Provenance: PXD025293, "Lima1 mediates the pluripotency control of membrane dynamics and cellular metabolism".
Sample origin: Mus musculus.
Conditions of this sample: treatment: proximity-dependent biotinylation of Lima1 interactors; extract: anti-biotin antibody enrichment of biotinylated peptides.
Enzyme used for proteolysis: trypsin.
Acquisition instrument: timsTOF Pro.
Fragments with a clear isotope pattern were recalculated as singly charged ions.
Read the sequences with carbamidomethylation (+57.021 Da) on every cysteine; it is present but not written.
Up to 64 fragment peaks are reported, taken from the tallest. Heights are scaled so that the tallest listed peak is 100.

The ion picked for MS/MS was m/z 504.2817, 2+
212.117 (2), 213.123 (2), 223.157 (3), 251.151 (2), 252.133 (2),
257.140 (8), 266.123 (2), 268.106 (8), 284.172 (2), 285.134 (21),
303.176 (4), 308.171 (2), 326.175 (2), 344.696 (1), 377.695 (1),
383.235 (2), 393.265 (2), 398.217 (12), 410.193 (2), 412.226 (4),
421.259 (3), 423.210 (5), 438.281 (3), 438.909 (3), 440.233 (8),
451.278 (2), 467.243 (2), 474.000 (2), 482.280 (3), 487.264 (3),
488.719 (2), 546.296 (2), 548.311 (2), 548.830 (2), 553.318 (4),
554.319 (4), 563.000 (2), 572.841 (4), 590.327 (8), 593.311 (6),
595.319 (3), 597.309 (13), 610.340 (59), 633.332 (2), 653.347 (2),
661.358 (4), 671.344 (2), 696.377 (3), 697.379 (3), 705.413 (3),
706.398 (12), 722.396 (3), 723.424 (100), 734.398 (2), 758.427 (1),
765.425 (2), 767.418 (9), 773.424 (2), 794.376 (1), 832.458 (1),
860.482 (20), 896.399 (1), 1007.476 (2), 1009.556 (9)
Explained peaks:
- 303.176: y2 +QR
- 440.233: y3 +H
- 553.318: y4 +I
- 610.340: y5 +G
- 723.424: y6 +L
- 860.482: y7 +H
- 285.134: b2 +FH
- 398.217: b3 +L
- 423.210: y3-NH3
- 593.311: y5-NH3
- 706.398: y6-NH3
- 257.140: a2
- 223.157: internal HL-CO
- 251.151: internal HL
- 266.123: internal HQ
- 308.171: internal HLG
Top hit: FHLGIHQR (0.99)
Elemental formula: C46H70N16O10; Calculated monoisotopic mass: 1006.5461 Da; Precursor error: +2.7 ppm; Bond coverage: 6 of 7; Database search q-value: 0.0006; Observed mass: 1006.549 Da; Order taken from the database: Q7-R8